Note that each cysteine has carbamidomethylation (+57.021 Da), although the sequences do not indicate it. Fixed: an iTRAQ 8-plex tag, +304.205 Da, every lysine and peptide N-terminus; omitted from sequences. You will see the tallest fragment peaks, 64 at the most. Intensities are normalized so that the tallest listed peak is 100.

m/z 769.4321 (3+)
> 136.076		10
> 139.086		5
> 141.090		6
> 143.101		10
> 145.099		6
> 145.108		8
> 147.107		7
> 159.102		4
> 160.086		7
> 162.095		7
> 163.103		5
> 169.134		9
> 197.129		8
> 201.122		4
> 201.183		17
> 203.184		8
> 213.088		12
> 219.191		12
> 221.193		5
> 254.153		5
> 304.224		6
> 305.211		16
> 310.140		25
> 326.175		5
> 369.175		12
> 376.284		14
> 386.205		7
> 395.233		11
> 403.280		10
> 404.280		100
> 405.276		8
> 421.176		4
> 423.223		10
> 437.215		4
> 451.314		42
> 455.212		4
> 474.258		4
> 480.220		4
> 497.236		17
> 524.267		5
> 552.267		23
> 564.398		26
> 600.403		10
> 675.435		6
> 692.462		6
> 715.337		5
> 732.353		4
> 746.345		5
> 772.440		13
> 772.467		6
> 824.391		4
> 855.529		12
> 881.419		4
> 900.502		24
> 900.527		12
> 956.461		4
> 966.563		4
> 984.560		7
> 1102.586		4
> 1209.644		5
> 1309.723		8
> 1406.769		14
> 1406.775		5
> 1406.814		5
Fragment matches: y1 (451.314); y2 (564.398); y3 (692.462); y4 (855.529); y5 (984.560); y8 (1309.723); y9 (1406.775); b1 (404.280); b3 (600.403); b5 (772.440); b6 (900.502); b9 (1209.644); y3-NH3 (675.435); y5-H2O (966.563); a1 (376.284); int PV-CO (169.134); int PV (197.129); int PD (213.088); int PPD (310.140); int PVGD (369.175); int PPDI (423.223); int PDIE (455.212); int PVGDQ (497.236); int PPDIE (552.267); immonium Y (136.076); whole tag (305.211)
Hits:
#1 VPVGDQPPDIEYQIK (confidence 99%)
Modified residues: only the fixed ones
Chemical formula: C91[13C]14H168N24[15N]2O31
Calculated mass: 2305.2779 Da
Bonds covered: 11 of 14
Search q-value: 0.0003
Protein match: Dynamin-2 (Dnm2, P39054)
Precursor neutral mass: 2305.274 Da

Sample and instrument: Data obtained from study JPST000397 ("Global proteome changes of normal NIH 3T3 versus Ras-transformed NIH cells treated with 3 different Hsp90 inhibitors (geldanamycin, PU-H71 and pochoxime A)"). Sample from Mus musculus. The sample: material: cultured fibroblast cells; time: 24 h treatment; medium: DMEM with 10% fetal bovine serum; mixed in run: normal NIH-3T3 and Ras-transformed NIH-3T3 cells treated with vehicle (DMSO), geldanamycin, PU-H71 or pochoxime A. Proteins were cut into peptides with trypsin. Instrument | TripleTOF 5600.